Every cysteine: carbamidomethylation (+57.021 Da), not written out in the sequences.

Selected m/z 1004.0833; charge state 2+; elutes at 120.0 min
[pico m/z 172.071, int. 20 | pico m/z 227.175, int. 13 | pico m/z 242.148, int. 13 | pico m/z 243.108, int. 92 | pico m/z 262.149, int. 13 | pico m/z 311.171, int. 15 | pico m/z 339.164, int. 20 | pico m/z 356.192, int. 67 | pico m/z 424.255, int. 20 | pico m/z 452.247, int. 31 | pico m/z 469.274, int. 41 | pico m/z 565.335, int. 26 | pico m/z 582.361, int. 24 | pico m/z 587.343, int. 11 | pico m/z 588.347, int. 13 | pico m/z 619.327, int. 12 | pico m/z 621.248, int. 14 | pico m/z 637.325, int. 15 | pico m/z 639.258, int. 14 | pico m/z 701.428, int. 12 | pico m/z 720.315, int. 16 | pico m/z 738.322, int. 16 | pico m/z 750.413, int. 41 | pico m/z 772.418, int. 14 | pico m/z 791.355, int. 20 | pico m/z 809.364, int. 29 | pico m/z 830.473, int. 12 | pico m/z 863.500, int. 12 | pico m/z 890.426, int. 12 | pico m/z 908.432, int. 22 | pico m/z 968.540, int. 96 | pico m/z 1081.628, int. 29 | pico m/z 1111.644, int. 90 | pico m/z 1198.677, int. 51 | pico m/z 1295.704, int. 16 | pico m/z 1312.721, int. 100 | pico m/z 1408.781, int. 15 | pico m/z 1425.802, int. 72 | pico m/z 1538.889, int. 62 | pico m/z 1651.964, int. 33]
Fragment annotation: 262.149 y2, 588.347 y5, 701.428 y6, 830.473 y7, 1111.644 y10, 1198.677 y11, 1312.721 y12, 1425.802 y13, 1538.889 y14, 1651.964 y15, 172.071 b2, 243.108 b3, 356.192 b4, 469.274 b5, 582.361 b6, 1295.704 y12-17, 1408.781 y13-17, 339.164 b4-17, 452.247 b5-17, 565.335 b6-17, 227.175 int. II, 242.148 int. GAI
Candidate sequences:
1) NGAIILLNSPALELLNVSR | 99%
Modified residues: none
Calculated mass: 2006.1524 Da
Bond coverage: 12 of 18
Protein match: histidine kinase (BATR1942_18290, A0ABN3ZF03)
Protein positions: 282-300
Species: Bacillus atrophaeus
Precursor neutral mass: 2006.152 Da
Residues whose order the peaks leave open: N1-G2, P10-L12, L15-V17, S18-R19

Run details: Sample species: Bacillus atrophaeus ATCC 9372. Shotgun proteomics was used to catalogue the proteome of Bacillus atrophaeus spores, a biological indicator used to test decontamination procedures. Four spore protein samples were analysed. Experimental condition: strain: ATCC 9372; material: spores; extract: SDS-PAGE single band, trypsin digest. Proteolytic enzyme: trypsin. Which instrument? Q Exactive HF.